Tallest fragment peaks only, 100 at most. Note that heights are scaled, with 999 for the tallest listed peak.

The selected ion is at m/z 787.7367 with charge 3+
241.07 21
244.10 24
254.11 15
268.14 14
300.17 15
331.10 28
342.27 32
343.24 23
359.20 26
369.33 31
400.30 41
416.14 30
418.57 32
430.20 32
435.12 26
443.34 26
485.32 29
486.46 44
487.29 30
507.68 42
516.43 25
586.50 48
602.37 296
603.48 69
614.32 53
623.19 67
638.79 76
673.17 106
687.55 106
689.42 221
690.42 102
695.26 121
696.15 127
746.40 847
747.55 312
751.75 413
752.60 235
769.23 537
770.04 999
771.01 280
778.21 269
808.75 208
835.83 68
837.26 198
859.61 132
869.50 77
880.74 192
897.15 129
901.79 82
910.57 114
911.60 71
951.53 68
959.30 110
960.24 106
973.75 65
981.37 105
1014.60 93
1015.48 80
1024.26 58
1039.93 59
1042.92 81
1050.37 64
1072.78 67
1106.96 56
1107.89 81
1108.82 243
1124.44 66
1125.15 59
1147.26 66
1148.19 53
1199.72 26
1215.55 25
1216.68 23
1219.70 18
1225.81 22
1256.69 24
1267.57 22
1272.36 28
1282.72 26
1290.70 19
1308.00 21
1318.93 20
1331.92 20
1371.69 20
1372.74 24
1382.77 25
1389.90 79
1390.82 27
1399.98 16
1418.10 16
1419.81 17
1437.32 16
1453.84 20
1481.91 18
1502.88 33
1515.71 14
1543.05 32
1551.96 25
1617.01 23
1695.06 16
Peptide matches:
#1 SDINTAAC(cam)QSVLEILGSPSSALK (90%)
Monoisotopic mass: 2360.1893 Da
Precursor error: -0.5 ppm
Intensity explained: 37%
Bonds covered: 7 of 22
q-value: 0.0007
Protein match: Dolichyl-diphosphooligosaccharide--protein glycosyltransferase subunit 2 (D5086_0000087620, A0A4V6AAY9)
Order not shown by the fragments: S1-N4, T5-A7, C8-E13, S17-L22
Assigned peaks:
y4-18 400.30
b4 430.20
y6 or b6 602.37
b7 673.17
y7 689.42
y7 iso1 690.42
b13^2 695.26
y8 746.40
y8 iso1 747.55
b14^2 751.75
b15^2 808.75
b16^2 837.26
y9 859.61
y17^2 or b17^2 880.74
y20-18^2 1014.60
b22^2 1107.89
b13-18 1371.69
b14 1502.88

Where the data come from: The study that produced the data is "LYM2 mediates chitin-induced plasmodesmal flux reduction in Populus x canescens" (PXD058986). Species sampled: Populus tremula x Populus alba. The study asks whether poplar LYM2 paralogs and PcLYM2-2 splice variants are made as proteins and bind chitin. Leaf protein extracts of soil-grown grey poplar were enriched on chitin magnetic beads, and the pull-downs were separated by SDS-PAGE, digested in-gel and analysed by LC-MS/MS; there is no control group. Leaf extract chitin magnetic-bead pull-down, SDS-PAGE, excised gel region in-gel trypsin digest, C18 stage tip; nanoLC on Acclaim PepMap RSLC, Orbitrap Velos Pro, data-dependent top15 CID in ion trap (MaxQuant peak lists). Recorded for this sample: strain: INRA 717-1B4; material: leaf; extract: chitin bead affinity pull-down, SDS-PAGE gel slice in-gel tryptic digest. Proteins were proteolysed with trypsin. Which instrument? LTQ Orbitrap Velos. Fragment masses are of low resolution, good to about 0.5 m/z.